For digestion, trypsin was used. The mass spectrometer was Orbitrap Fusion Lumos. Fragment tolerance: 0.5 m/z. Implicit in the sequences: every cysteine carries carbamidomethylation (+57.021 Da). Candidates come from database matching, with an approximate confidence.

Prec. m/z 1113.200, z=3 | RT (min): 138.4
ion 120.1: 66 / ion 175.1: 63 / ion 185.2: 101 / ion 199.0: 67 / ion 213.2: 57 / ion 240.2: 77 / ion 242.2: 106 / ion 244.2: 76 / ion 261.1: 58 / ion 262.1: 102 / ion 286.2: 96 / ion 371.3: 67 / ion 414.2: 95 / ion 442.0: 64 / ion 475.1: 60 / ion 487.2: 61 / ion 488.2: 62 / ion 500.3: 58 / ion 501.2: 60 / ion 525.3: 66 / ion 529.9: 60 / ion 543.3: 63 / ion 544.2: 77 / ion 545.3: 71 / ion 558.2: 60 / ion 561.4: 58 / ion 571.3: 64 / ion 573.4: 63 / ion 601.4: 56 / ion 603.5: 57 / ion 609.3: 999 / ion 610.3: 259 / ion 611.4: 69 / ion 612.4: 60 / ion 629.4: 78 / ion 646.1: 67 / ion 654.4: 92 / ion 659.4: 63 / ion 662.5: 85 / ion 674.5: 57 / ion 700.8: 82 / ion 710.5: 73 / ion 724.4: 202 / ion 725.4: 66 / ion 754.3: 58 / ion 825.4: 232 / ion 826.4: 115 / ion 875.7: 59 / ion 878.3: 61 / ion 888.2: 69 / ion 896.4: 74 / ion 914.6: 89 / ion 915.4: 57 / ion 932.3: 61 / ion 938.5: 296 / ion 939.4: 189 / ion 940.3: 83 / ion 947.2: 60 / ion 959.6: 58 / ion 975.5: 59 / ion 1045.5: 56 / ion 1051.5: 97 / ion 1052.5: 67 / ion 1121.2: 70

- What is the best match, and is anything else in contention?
  AIGATGSAVGEVVFNTSM[Oxidation]TGYQEILTDPSYSR
Estimated confidence: 99%

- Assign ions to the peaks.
  120.1 [imm. F], 175.1 [y(1)], 185.2 [b(2)], 242.2 [b(3)], 244.2 [y(2)-18], 262.1 [y(2)], 414.2 [b(5)], 609.3 [y(5)], 610.3 [y(5) M+1], 629.4 [b(8)], 710.5 [b(9)-18], 724.4 [y(6)], 725.4 [y(6) M+1], 825.4 [y(7)], 826.4 [y(7) M+1], 914.6 [b(11)], 915.4 [b(11) M+1], 938.5 [y(8)], 939.4 [y(8) M+1], 1051.5 [y(9)], 1052.5 [y(9) M+1]

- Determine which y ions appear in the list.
  y1, y2, y5, y6, y7, y8 and y9.